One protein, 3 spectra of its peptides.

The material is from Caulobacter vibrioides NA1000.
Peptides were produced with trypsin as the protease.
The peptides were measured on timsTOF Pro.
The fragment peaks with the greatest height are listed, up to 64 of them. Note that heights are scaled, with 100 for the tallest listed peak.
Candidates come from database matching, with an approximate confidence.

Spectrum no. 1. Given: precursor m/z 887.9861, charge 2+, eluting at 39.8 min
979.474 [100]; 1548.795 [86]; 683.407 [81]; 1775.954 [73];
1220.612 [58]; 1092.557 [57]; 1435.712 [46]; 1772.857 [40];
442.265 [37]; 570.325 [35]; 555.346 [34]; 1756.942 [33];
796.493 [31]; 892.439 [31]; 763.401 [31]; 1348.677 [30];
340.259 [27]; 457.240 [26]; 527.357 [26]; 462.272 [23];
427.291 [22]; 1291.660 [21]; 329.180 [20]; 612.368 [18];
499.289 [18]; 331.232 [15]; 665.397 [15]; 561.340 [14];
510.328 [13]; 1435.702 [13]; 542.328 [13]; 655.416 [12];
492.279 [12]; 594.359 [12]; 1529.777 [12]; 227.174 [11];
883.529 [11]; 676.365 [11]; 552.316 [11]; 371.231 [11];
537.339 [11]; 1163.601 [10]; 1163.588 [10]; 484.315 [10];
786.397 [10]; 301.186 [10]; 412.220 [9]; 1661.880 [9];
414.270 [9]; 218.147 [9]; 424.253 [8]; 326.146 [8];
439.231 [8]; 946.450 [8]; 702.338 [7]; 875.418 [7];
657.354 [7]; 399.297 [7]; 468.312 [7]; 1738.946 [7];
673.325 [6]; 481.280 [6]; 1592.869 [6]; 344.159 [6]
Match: IILSGAGAISESDVMLAK, almost certain
Ion assignments: {"y9": 979.474, "y16": 1548.795, "b8": 683.407, "y12": 1220.612, "y10": 1092.557, "y15": 1435.712, "b6": 555.346, "b9": 796.493, "y8": 892.439, "y7": 763.401, "y14": 1348.677, "b3": 340.259, "a6": 527.357, "y4": 462.272, "b4": 427.291, "y13": 1291.660, "internal LSGA": 329.180, "b7": 612.368, "y3": 331.232, "b8-H2O": 665.397, "y5": 561.340, "a8": 655.416, "b7-H2O": 594.359, "b2": 227.174, "b10": 883.529, "y6": 676.365, "internal ILSG": 371.231, "b6-H2O": 537.339, "y11": 1163.601, "b5": 484.315, "y17": 1661.880, "y2": 218.147, "y8-NH3": 875.418, "a4": 399.297}

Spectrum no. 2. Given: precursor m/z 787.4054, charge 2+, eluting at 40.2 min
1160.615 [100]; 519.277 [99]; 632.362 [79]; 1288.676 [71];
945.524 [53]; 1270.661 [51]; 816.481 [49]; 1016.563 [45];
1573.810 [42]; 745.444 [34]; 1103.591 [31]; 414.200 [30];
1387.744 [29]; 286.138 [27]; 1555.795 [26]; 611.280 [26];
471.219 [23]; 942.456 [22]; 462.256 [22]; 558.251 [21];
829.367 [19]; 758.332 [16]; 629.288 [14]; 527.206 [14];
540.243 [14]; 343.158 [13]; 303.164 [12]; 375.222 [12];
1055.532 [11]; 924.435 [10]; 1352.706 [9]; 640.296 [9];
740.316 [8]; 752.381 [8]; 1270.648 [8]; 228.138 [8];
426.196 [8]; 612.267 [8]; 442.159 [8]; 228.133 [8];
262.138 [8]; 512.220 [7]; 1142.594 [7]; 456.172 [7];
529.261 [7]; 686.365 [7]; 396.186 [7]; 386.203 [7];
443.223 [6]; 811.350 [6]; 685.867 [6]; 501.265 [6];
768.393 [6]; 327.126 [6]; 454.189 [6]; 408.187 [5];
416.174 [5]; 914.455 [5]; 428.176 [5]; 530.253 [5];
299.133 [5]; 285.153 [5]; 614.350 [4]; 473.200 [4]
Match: ADVQGSAEAIIGSLDK, almost certain
Ion assignments: {"y12": 1160.615, "y5": 519.277, "y6": 632.362, "y13": 1288.676, "y9": 945.524, "y13-H2O": 1270.661, "y8": 816.481, "y10": 1016.563, "p": 1573.810, "y7": 745.444, "y11": 1103.591, "b4": 414.200, "y14": 1387.744, "b3": 286.138, "b7-H2O": 611.280, "b5": 471.219, "b10": 942.456, "y4": 462.256, "b6": 558.251, "b9": 829.367, "b8": 758.332, "b7": 629.288, "b6-H2O": 540.243, "internal DVQ": 343.158, "y3": 375.222, "b11": 1055.532, "b10-H2O": 924.435, "b8-H2O": 740.316, "b7-NH3": 612.267, "internal VQ": 228.133, "y2": 262.138, "y12-H2O": 1142.594, "y14-NH3^2 13C": 686.365, "b4-H2O": 396.186, "a4": 386.203, "a5": 443.223, "b9-H2O": 811.350, "y14-NH3^2": 685.867, "y5-H2O": 501.265, "b5-NH3": 454.189, "a10": 914.455, "a6": 530.253, "internal VQG": 285.153, "y6-H2O": 614.350}

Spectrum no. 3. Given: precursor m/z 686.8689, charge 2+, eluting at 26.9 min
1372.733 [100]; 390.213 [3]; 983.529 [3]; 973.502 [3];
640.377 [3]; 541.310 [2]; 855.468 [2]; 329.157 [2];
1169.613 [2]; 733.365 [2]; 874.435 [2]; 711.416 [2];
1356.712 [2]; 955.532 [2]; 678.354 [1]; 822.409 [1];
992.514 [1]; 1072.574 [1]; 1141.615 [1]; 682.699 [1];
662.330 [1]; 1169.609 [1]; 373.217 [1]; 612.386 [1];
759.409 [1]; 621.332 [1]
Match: RGDIVVAGSQWGK, almost certain
Ion assignments: {"p": 1372.733, "y3": 390.213, "b10": 983.529, "b6": 640.377, "b5": 541.310, "b9": 855.468, "b3": 329.157, "y7": 733.365, "b7": 711.416, "a10": 955.532, "p-NH3^2": 678.354, "a11": 1141.615, "y6": 662.330, "b11": 1169.609, "a6": 612.386}

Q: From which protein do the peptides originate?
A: Translation initiation factor IF-2 (infB, Q9AC25).

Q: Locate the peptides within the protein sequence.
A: RGDIVVAGSQWGK (710-722), ADVQGSAEAIIGSLDK (813-828), IILSGAGAISESDVMLAK (838-855).

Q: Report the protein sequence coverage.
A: Residues covered: 47; residues in the protein: 1009; coverage: 5%.